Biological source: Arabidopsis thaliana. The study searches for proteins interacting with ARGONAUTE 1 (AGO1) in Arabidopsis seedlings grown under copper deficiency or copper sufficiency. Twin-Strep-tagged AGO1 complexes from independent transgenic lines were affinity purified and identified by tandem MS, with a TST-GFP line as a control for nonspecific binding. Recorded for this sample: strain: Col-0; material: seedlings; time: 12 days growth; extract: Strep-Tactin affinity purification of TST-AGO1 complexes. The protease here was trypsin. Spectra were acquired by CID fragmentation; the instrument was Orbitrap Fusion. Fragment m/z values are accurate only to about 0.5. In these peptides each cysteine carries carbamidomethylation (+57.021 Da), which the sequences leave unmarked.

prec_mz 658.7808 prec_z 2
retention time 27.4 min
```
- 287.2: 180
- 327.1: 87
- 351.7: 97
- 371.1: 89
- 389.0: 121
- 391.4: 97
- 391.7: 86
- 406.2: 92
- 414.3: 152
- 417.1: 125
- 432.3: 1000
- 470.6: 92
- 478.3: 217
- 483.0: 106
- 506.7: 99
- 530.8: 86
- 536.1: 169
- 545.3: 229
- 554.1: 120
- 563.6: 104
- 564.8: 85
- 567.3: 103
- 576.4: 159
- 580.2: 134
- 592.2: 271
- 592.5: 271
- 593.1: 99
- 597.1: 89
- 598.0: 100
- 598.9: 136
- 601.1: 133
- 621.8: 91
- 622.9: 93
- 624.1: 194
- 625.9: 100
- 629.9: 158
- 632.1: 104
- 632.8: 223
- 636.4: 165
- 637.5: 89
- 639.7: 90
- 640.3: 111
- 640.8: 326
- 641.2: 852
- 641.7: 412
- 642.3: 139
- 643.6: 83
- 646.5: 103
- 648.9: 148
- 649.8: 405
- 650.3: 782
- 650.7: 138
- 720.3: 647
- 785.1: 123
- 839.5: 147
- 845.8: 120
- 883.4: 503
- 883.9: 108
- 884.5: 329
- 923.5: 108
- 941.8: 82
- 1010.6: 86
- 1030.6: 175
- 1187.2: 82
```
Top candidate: GNDFYQNSSER (very strong, 99%)
Chemical formula: C54H77N17O22 | Explained intensity: 25% | Cleavages seen: 6 of 10
Labelled peaks: {"391.4": "y3", "478.3": "y4", "592.2": "y5", "720.3": "y6", "883.4": "y7", "1030.6": "y8", "287.2": "b3", "597.1": "b5", "839.5": "b7", "417.1": "b4-17", "580.2": "b5-17", "406.2": "a4", "649.8": "precursor-18^2"}